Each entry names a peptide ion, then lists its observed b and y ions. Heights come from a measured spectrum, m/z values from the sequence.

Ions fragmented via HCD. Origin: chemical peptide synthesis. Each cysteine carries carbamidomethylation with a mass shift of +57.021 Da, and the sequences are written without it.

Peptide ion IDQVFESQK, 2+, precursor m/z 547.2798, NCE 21
147.113 90 y1
229.118 430 b2
275.171 30 y2
319.661 30 y5++
357.177 519 b3
362.203 220 y3
433.224 509 y7++
456.245 300 b4
490.738 80 y8++
491.246 260 y4
603.314 70 b5
638.314 999 y5
732.356 90 b6
737.383 549 y6
819.388 10 b7
865.441 529 y7
947.447 20 b8
980.468 519 y8

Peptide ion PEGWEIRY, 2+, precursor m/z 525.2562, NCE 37
182.081 100 y1
227.103 290 b2
284.124 140 b3
338.182 80 y2
434.719 10 b7++
451.266 410 y3
470.203 10 b4
580.309 210 y4
599.246 20 b5
766.388 120 y5
823.410 999 y6
952.452 769 y7

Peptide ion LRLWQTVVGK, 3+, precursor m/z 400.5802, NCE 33
147.113 559 y1
204.134 999 y2
270.192 380 b2
285.182 120 b4++
303.203 809 y3
349.211 50 b5++
383.277 240 b3
402.271 190 y4
503.319 250 y5
527.314 30 b9++
569.356 380 b4
631.377 30 y6
697.414 180 b5
798.462 70 b6

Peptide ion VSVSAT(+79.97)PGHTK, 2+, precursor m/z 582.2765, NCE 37
147.113 280 y1
187.108 519 b2
385.219 240 y3
439.692 100 y8++
442.241 120 y4
539.294 999 y5
791.345 210 y7
878.377 380 y8
977.445 110 y9
1064.477 100 y10

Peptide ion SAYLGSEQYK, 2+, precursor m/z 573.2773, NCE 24
147.113 20 y1
159.076 110 b2
310.176 30 y2
322.140 539 b3
412.711 20 y7++
435.224 110 b4
438.235 20 y3
492.245 20 b5
494.243 300 y8++
529.761 10 y9++
567.277 30 y4
654.309 100 y5
711.331 999 y6
824.415 410 y7
987.478 180 y8